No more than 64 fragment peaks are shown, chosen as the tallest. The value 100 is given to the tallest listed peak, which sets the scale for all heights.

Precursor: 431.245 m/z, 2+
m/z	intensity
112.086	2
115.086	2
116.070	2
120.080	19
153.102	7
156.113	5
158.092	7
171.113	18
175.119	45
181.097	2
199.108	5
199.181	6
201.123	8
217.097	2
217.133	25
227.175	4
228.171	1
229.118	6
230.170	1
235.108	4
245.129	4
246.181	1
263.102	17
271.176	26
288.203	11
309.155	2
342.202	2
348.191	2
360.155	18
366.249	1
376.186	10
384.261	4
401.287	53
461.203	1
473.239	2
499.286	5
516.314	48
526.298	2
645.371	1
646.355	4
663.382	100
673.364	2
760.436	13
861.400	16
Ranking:
* TPFDILR (0.99)
PTMs: none
Calculated mass: 860.4756 Da
Explained intensity: 91%
Protein match: Vitellinogen open beta-sheet domain-containing protein (MGAL_10B011716, A0A8B6HL13)
Location: 1863-1869
Species: Mytilus galloprovincialis
Measured neutral mass: 860.475 Da
Order not fixed by the main ion series: none
Peak labels: y_1 175.119; y_2 288.203; y_3 401.287; y_4 516.314; y_5 663.382; y_6 760.436; b_2 199.108; b_4 461.203; y_1-NH3 158.092; y_2-NH3 271.176; y_3-NH3 384.261; y_4-NH3 499.286; y_5-H2O 645.371; y_5-NH3 646.355; b_2-H2O 181.097; a_2 171.113; internal IL-CO 199.181; internal DI-CO 201.123; internal PF-CO 217.133; internal IL 227.175; internal DI 229.118; internal FD-CO 235.108; internal PF 245.129; internal FD 263.102; internal DIL 342.202; internal PFD 360.155; internal FDI 376.186; internal PFDI 473.239; immonium R-NH3 112.086; immonium F 120.080

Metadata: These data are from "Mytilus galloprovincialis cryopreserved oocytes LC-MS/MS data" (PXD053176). Taxon: Mytilus galloprovincialis. The digesting enzyme was trypsin. The experiment used LTQ Orbitrap Elite as its mass spectrometer.